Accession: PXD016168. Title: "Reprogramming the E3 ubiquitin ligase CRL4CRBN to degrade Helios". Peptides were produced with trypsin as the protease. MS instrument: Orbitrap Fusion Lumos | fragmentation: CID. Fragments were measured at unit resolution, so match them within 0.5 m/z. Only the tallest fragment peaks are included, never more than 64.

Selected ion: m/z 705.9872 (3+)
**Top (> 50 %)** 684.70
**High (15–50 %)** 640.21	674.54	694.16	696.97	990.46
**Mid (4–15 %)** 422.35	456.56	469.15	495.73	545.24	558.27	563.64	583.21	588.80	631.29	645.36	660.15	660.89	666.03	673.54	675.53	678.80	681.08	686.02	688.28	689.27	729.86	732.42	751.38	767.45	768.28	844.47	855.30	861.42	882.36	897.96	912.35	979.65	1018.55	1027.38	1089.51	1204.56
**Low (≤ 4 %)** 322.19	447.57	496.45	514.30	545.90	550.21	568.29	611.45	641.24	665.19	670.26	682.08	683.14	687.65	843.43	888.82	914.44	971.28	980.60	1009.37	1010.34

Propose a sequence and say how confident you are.
(tmt)-AGSISSEEVDGSQGNM(ox)M(ox)R (prob. 99%)

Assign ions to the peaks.
322.19 [y2] | 469.15 [y3] | 495.73 [b8^2+] | 514.30 [y9^2+] | 545.24 [b9^2+] | 558.27 [b4] | 583.21 [y4] | 631.29 [b11^2+] | 640.21 [y5] | 641.24 [y5 isotope] | 645.36 [b5] | 684.70 [y12-17^2+] | 732.42 [b6] | 767.45 [b14^2+] | 768.28 [y6] | 843.43 [b7-18] | 855.30 [y7] | 861.42 [b7] | 897.96 [b16^2+] | 912.35 [y8] | 990.46 [b8] | 1009.37 [y9-18] | 1010.34 [y9-17] | 1027.38 [y9] | 1089.51 [b9] | 1204.56 [b10]